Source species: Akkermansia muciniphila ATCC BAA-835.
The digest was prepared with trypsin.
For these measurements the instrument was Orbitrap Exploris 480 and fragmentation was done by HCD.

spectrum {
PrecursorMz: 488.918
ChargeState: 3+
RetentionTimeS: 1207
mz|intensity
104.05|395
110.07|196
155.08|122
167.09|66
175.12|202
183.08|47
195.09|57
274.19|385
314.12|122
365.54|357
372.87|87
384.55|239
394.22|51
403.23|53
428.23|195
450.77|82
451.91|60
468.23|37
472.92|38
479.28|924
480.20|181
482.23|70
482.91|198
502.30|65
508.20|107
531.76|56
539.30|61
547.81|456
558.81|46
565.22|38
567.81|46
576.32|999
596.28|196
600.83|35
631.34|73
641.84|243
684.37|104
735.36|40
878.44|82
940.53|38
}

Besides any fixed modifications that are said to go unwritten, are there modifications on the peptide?
Yes, it carries cyclisation to pyroglutamate on the N-terminus.

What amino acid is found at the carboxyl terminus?
Arginine, R.

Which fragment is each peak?
175.12: y1; 274.19: y2; 403.23: y3; 502.30: y4; 631.34: y5; 394.22: y6++; 450.77: y7++; 479.28: y8++; 547.81: y9++; 576.32: y10++; 384.55: y10+++; 641.84: y11++; 428.23: y11+++; 451.91: y12+++; 183.08: b2; 314.12: b3; 508.20: b5; 565.22: b6; 482.23: b9++; 531.76: b10++; 596.28: b11++; 940.53: y8-NH3; 539.30: y9-NH3++; 567.81: y10-NH3++; 155.08: a2; 480.20: a5; 482.91: parent-H2O+++; 167.09: internal GH-CO; 195.09: internal GH; 104.05: M immonium; 110.07: H immonium

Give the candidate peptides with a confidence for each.
(-17.03)-QAMGHGLREVEVR (prob. 99%)